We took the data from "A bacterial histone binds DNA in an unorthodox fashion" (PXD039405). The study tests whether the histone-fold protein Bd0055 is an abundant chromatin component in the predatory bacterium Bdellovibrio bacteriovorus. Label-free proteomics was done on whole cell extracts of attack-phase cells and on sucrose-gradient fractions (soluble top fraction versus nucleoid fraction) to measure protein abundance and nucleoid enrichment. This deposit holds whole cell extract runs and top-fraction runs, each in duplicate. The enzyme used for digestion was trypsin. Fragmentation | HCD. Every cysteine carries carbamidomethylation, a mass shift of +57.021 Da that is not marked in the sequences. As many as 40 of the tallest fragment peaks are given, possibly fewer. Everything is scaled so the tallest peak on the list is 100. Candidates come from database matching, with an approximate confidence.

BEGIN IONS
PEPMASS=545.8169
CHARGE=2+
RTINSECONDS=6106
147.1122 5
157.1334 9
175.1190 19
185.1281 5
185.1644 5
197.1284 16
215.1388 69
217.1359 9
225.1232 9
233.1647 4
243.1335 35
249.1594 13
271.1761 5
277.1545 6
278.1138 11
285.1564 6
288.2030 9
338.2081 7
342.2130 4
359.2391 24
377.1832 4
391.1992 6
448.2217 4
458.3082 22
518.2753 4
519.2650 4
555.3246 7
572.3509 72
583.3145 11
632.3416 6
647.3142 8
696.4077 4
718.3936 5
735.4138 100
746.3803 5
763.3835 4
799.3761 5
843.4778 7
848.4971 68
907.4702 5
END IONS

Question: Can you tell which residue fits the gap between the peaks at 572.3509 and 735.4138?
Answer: The peaks are 163.0629 apart, matching tyrosine (Y) with residue mass 163.0633.

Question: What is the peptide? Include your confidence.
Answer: ELLYNVAIR 0.99

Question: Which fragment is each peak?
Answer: 157.1334: AI-CO internal | 175.1190: y1+ | 185.1281: AI internal | 215.1388: a2+ | 225.1232: b2-H2O+ | 243.1335: b2+ | 249.1594: LY-CO internal | 271.1761: y2-NH3+ | 277.1545: LY internal | 278.1138: YN internal | 285.1564: NVA internal | 288.2030: y2+ | 338.2081: b3-H2O+ | 342.2130: y3-NH3+ | 359.2391: y3+ | 377.1832: YNV internal | 391.1992: LYN internal | 448.2217: YNVA internal | 458.3082: y4+ | 555.3246: y5-NH3+ | 572.3509: y5+ | 718.3936: y6-NH3+ | 735.4138: y6+ | 848.4971: y7+

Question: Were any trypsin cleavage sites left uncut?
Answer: None were missed.

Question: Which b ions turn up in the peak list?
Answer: b2.

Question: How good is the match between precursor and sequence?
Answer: The mass error is +0.9 ppm, as the calculated m/z is 545.8164.